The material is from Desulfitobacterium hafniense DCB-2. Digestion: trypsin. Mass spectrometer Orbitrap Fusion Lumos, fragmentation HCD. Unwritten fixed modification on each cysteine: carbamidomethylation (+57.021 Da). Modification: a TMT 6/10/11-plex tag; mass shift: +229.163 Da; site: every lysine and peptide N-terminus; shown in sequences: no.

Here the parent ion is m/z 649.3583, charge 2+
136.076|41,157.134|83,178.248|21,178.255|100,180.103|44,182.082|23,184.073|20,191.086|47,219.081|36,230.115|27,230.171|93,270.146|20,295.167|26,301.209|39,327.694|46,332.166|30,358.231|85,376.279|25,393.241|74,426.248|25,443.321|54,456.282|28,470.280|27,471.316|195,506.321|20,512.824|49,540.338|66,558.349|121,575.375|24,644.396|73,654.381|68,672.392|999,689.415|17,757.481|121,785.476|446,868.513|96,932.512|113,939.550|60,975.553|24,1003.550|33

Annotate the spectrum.
182.082 is y1 | 295.167 is y2 | 301.209 is b1 | 358.231 is b2 | 471.316 is b3 | 558.349 is b4 | 672.392 is b5 | 785.476 is b6 | 932.512 is b7 | 1003.550 is b8 | 540.338 is b4-H2O | 654.381 is b5-H2O | 868.513 is b7-CH4SO | 939.550 is b8-CH4SO | 443.321 is a3 | 644.396 is a5 | 757.481 is a6 | 975.553 is a8 | 191.086 is internal M[Oxidation]A-CO | 219.081 is internal M[Oxidation]A | 332.166 is internal LM[Oxidation]A | 136.076 is immonium Y | 230.171 is tag ion

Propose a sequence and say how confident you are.
AGISNLM[Oxidation]AIY (prob. 0.99)

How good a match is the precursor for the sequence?
A theoretical m/z of 649.3548 puts the error at +5.4 ppm.

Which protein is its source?
Tryptophan--tRNA ligase (trpS, B8FS34), residues 239 to 248.

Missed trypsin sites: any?
The peptide contains none.